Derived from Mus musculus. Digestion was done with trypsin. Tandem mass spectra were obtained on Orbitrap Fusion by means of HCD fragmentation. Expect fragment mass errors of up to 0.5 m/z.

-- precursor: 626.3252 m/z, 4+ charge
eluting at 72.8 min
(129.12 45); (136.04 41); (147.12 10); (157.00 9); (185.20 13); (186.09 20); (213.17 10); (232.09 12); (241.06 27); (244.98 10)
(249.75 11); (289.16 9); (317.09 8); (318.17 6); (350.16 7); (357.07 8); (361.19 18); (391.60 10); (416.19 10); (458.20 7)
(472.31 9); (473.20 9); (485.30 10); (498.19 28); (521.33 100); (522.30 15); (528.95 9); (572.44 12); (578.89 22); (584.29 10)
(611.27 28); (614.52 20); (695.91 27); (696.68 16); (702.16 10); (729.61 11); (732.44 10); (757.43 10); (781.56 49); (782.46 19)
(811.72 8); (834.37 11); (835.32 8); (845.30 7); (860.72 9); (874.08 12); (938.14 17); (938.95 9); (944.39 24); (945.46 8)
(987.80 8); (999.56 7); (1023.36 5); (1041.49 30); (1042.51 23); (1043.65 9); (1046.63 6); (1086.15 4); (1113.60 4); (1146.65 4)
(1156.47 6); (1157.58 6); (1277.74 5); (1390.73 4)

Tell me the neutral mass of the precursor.
Take the m/z, subtract 1.00728, multiply what remains by 4, and you get 2501.272 Da.

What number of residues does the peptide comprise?
It contains 24 residues.

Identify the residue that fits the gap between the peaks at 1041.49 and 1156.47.
The spacing comes out at 114.98. That corresponds to aspartate (D), residue mass 115.03.

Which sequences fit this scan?
AGGMVLVKGEGLYADPYGLLHEGR
ID confidence: very strong

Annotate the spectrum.
521.33 → y(9)²⁺ or y(14)³⁺
129.12 → b(2)
136.04 → immonium Y
1041.49 → y(9)
611.27 → y(5)
498.19 → y(4)
695.91 → y(12)²⁺
944.39 → y(8)
1042.51 → y(9) 13C
578.89 → y(10)²⁺
186.09 → b(3)
614.52 → y(11)²⁺
361.19 → y(3)
938.14 → y(17)²⁺
874.08 → y(16)²⁺
232.09 → y(2)
729.61 → y(20)³⁺
249.75 → y(4)²⁺
416.19 → b(5)
157.00 → y(1)-H2O
945.46 → y(8) 13C
317.09 → b(4)
987.80 → y(18)²⁺
845.30 → y(15)²⁺
999.56 → b(11)
1156.47 → y(10)
1390.73 → y(12)